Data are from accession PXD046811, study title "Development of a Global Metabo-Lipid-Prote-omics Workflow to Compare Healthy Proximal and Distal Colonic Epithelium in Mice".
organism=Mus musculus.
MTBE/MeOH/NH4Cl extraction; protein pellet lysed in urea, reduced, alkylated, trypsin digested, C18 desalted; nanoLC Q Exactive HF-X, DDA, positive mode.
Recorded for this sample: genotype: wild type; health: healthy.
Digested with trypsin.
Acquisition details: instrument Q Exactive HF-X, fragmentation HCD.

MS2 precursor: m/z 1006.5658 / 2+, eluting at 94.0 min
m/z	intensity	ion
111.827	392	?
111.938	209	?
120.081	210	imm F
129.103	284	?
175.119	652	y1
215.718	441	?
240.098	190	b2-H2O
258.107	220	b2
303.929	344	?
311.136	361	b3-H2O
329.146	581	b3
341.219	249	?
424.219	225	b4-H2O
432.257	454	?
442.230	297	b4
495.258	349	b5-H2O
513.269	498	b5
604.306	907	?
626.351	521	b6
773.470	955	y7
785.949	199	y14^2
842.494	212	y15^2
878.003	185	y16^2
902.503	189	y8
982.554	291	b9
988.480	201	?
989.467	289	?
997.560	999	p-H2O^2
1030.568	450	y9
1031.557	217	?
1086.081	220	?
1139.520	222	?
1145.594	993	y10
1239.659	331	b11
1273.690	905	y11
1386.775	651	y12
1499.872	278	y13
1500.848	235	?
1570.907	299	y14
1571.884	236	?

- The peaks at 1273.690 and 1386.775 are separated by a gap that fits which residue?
  A difference of 113.085 is observed; it matches leucine or isoleucine (L/I), residue mass 113.084.

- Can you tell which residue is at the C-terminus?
  R = arginine.

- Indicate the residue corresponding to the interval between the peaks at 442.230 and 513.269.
  gap=71.039; residue=alanine (A); residue mass=71.037

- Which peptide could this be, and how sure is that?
    EQAIALLKDQEPGAFIIR, 99%

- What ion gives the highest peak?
  The ion p-H2O^2 gives the peak at m/z 997.560; it corresponds to the whole peptide after loss of water.